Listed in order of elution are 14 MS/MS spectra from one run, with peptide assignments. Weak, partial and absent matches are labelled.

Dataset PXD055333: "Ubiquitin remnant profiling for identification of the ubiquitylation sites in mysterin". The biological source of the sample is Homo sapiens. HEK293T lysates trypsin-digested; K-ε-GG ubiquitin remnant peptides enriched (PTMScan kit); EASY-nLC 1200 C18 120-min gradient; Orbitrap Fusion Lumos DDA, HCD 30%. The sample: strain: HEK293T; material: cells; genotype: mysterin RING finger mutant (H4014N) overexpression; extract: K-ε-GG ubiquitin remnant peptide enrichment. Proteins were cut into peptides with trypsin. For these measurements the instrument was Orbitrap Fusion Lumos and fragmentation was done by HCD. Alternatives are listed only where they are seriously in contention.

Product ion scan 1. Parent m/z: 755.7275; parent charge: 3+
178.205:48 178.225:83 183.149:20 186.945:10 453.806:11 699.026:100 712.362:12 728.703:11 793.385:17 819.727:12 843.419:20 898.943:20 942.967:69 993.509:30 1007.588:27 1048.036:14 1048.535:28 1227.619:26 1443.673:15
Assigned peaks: y7 793.385, y9 +SL 993.509, y11 +PH 1227.619, y14++ +K(+114.04)SE 843.419, y16++ +AQ 942.967, y18++ +PI 1048.036, y18+++ 699.026, y15-NH3++ 898.943, y18++ 13C 1048.535
First choice: AVPIAQK(+114.04)SEPHSLSSEALMR [fairly high, 90%]
Molecular formula: C96H161N29O32S
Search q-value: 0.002
Protein match: Diablo IAP-binding mitochondrial protein (DIABLO, Q9NR28)
Taxon: Homo sapiens
Measured neutral mass: 2264.161 Da
Specificity: one end was not made by the enzyme
Residues the ladder does not order: A1-V2, P3-I4, A5-Q6, K7-E9, P10-H11, S12-L13, S14-R20

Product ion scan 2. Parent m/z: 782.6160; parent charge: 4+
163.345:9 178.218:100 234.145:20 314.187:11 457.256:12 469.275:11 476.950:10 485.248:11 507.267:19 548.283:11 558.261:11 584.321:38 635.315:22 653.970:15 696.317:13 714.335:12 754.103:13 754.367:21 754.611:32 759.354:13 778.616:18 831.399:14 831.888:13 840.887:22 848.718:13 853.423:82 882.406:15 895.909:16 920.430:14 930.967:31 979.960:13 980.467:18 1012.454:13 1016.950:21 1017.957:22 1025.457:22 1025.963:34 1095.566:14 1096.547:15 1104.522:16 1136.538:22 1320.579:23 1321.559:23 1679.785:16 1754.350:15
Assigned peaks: y2 +SK 234.145, y4 +C(+57.02)L 507.267, y5 +Q 635.315, y7 +AF 853.423, y8 +K(+114.04) 1095.566, y8++ 548.283, y13 1679.785, y16++ +SEK 1012.454, y21+++ 848.718, b4 485.248, b5 +V 584.321, b10 1104.522, b12 +SE 1320.579, b18++ 1016.950, y13-H2O++ 831.399, y13-NH3++ 831.888, y14-NH3++ 895.909, a4 457.256
First choice: LYAHVYGN(+0.98)GQSEKPDENEK(+114.04)AFQC(+57.02)LSK [medium, 80%]; else LYAHVYGNGQSEKPDEN(+0.98)EK(+114.04)AFQC(+57.02)LSK [very low, 5%]
Protein match: Tetratricopeptide repeat protein 27 (TTC27, Q6P3X3)
Taxon: Homo sapiens
Measured neutral mass: 3126.435 Da

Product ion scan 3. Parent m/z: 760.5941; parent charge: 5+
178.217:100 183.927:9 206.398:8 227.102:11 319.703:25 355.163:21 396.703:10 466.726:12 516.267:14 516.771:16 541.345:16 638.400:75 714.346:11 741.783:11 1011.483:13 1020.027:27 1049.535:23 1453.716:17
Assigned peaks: y5 541.345, y6 +P 638.400, y6++ 319.703, b7++ 396.703, b10 +ASV 1049.535, b10-H2O++ 516.267, int(PE) 227.102, int(PEQ) 355.163, b10-H2O++ 13C 516.771
First choice: HLLEGQNASVLAYGPTGAGK(+114.04)THTMLGSPEQPGVIPR selected as M+1 [low, 60%]
Measured neutral mass: 3797.934 Da (M+1 peak)

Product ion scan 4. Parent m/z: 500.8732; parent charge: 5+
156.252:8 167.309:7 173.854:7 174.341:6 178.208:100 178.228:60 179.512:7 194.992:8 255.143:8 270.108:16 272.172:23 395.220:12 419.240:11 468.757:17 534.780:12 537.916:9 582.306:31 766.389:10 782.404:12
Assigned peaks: y2 +PR 272.172, y3 +F 419.240, y4 +Y 582.306, b7++ 395.220, b8++ +F 468.757, y2-NH3 255.143, int(PGD) 270.108
First choice: IGRPVHEFMLK(+114.04)PGDLLYFPR selected as M+1 [fairly high, 90%]
Molecular formula: C117H179N31O28S
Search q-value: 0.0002
Protein match: Ribosomal oxygenase 2 (RIOX2, Q8IUF8)
Taxon: Homo sapiens
Measured neutral mass: 2499.330 Da (M+1 peak)
Residues the ladder does not order: I1-E7, M9-L16, P19-R20

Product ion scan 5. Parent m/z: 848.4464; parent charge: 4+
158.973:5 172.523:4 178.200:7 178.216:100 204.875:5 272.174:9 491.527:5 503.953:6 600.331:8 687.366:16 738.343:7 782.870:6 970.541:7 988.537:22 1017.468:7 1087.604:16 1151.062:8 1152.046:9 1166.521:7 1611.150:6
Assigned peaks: y6 600.331, y7 +S 687.366, y10 +TSL 988.537, y11 +V 1087.604
First choice: IAPTK(+114.04)NEQQLFYISQPGSSVVTSLSPGEAVK selected as M+1 [low, 60%]
Measured neutral mass: 3389.756 Da (M+1 peak)

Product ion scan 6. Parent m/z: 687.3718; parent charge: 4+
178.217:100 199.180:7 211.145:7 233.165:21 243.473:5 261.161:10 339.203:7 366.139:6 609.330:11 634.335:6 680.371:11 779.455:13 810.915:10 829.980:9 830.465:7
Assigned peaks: y5 609.330, y6 +A 680.371, y7 +V 779.455, y14++ 829.980, b2 +FI 261.161, a2 233.165, int(PLQ) 339.203
First choice: FIAYQFTDTPLQIK(+114.04)SVVAPEHVK selected as M+1 [low, 60%]
Measured neutral mass: 2745.458 Da (M+1 peak)

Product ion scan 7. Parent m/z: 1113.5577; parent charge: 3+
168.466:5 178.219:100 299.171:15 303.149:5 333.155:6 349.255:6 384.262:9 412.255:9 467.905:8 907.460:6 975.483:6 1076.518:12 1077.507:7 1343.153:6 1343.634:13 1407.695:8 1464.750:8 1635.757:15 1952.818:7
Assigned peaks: y9 1076.518, y14 1635.757, y23++ 1343.153, b3 +ALN 299.171, b4 +I 412.255, b23++ 1343.634, a4 384.262
First choice: ALNILQSTNMAFGK(+114.04)VTEETVYTC(+57.02)TGHPLK selected as M+1 [low, 55%]
Measured neutral mass: 3337.651 Da (M+1 peak)

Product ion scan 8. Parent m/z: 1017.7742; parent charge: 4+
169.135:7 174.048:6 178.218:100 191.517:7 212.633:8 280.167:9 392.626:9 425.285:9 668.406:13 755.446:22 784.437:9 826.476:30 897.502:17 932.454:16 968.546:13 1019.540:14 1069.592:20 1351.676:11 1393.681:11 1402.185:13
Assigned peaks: y6 668.406, y7 +S 755.446, y8 +A 826.476, y9 +A 897.502, y10 +A 968.546, y11 +T 1069.592
First choice: GLGETATVLTK(+114.04)EADLPMTAASHSSAFTPVTAAASPVSLPR selected as M+1 [low, 60%]
Measured neutral mass: 4067.068 Da (M+1 peak)

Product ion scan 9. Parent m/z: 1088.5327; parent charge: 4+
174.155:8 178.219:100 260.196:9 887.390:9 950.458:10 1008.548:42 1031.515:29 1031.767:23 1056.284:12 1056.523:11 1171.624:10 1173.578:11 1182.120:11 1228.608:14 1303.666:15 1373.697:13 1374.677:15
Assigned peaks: y2 +LK 260.196, y9 1008.548, y10 +Y 1171.624, y12 +AM 1373.697, y17++ 1031.515, y36+++ 1374.677
First choice: MPPPQAFTC(+57.02)NTADAPSKDIFVK(+114.04)LTTMAMYPHVTQADLK selected as M+1 [low, 45%]; else MPPPQAFTC(+57.02)NTADAPSK(+114.04)DIFVKLTTMAMYPHVTQADLK selected as M+1 [very low, 15%]
Measured neutral mass: 4350.102 Da (M+1 peak)

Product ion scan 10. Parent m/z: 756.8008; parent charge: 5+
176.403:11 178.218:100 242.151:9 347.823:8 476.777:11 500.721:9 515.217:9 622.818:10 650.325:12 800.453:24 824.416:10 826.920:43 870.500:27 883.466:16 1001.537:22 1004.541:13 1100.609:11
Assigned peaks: y8 800.453, y15++ 826.920, y16++ +L 883.466, b8 870.500, b9 +M 1001.537, b10 +V 1100.609, int(LQ) 242.151
First choice: KAETVLDLMVTNSQK(+114.04)LQLPENFDIHPVGSLAEK selected as M+1 [low, 60%]
Measured neutral mass: 3778.968 Da (M+1 peak)

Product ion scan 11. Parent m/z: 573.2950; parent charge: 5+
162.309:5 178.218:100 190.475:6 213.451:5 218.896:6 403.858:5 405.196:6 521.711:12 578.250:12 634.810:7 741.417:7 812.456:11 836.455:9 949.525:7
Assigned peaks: y7 836.455, y8 +L 949.525, b8++ 521.711, b9++ +L 578.250, b10++ +L 634.810
First choice: WFHEHSAM(+15.99)LLAQLNAFLSK(+114.04)SSVSK selected as M+1 [low, 55%]; else WFHEHSAM(+15.99)LLAQLNAFLSKSSVSK(+114.04) selected as M+1 [very low, 5%]
Measured neutral mass: 2861.439 Da (M+1 peak)

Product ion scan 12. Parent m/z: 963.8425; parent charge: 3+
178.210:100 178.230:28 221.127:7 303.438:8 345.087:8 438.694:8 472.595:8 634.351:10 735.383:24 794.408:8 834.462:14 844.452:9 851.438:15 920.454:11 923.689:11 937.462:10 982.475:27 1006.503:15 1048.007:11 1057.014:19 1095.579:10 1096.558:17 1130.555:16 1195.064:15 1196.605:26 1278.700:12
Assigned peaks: y8 851.438, y9 +M 982.475, y10 +L 1095.579, y11 +T 1196.605
First choice: QNISPDKIPWSALK(+114.04)TLMAQSIYGGR selected as M+1 [low, 40%]; else QNISPDK(+114.04)IPWSALKTLMAQSIYGGR selected as M+1 [very low, 20%]
Measured neutral mass: 2888.506 Da (M+1 peak)

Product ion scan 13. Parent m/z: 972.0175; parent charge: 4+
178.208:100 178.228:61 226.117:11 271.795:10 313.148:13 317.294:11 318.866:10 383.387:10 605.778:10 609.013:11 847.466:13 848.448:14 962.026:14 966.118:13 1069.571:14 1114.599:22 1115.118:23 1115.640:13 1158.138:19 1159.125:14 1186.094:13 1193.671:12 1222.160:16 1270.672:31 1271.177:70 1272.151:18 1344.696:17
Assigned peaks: y20++ 1114.599, y21++ +S 1158.138, y22++ +Q 1222.160, y23++ +P 1270.672, y23+++ 847.466, b10 1344.696, int(PQS) 313.148, y23++ 13C 1271.177
First choice: WLK(+114.04)QNVQGLYPQSPLLSTIAEFALKEEPVDVEK selected as M+1 [low, 55%]
Measured neutral mass: 3884.041 Da (M+1 peak)

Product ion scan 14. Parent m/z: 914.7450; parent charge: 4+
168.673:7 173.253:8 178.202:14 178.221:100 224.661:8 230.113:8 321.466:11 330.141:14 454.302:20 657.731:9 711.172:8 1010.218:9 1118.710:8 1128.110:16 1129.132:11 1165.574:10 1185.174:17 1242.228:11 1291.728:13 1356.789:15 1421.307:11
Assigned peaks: y4 454.302, y18++ 1128.110, y21++ +TLL 1291.728, b3 +NSQ 330.141
First choice: NSQLANSVMQTLLSQLKQFYEPK(+114.04)PDLLPPLK selected as M+1 [very low, 30%]; else NSQLANSVMQTLLSQLK(+114.04)QFYEPKPDLLPPLK selected as M+1 [very low, 30%]
Measured neutral mass: 3654.951 Da (M+1 peak)